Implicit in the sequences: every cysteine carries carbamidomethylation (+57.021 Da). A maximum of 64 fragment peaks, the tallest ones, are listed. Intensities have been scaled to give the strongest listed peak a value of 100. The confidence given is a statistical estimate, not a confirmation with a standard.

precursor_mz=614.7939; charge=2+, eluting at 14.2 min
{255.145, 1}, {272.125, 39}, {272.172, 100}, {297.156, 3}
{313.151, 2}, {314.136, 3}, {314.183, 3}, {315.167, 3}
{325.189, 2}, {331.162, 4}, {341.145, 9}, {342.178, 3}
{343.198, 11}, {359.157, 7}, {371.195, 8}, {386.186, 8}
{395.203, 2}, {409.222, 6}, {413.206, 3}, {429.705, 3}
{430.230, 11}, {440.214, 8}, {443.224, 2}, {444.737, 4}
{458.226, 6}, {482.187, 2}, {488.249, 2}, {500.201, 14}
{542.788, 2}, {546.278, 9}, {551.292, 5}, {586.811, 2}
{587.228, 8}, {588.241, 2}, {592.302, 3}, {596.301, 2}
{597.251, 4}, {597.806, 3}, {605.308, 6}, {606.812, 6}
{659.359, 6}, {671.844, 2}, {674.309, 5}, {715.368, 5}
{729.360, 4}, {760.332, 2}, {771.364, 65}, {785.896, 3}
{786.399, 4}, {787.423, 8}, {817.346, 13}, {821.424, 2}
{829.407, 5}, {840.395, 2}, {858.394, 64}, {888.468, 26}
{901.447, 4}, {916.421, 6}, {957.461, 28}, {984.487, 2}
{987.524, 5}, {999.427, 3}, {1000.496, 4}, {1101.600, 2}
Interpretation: N(deam)GVVSPGETDPR
Confidence: 95%
Formula: C50H81N15O21
Error: +0.1 ppm
Intensity explained: 65%
Bond coverage: 6 of 11
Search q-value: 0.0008
Source protein: Lipoprotein (MXAN_0962, Q1DDQ0)
Protein positions: 197-208
Measured neutral mass: 1227.573 Da
Marked peaks:
* 255.145 = y2-17
* 272.125 = b3
* 272.172 = y2
* 314.136 = int(TDP)
* 343.198 = a4
* 371.195 = b4
* 386.186 = y7(2+)
* 429.705 = y8(2+)
* 430.230 = a5
* 440.214 = b5-18
* 458.226 = b5
* 488.249 = y4
* 500.201 = int(PGETD)
* 597.251 = int(PGETDP)
* 674.309 = y6
* 771.364 = y7
* 840.395 = y8-18
* 858.394 = y8
* 957.461 = y9

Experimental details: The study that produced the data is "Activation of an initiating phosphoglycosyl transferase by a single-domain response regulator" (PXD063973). The sample derives from Myxococcus xanthus DK 1622. Peptides were generated by digestion with trypsin. Instrument = Orbitrap Exploris 480; fragmentation = HCD.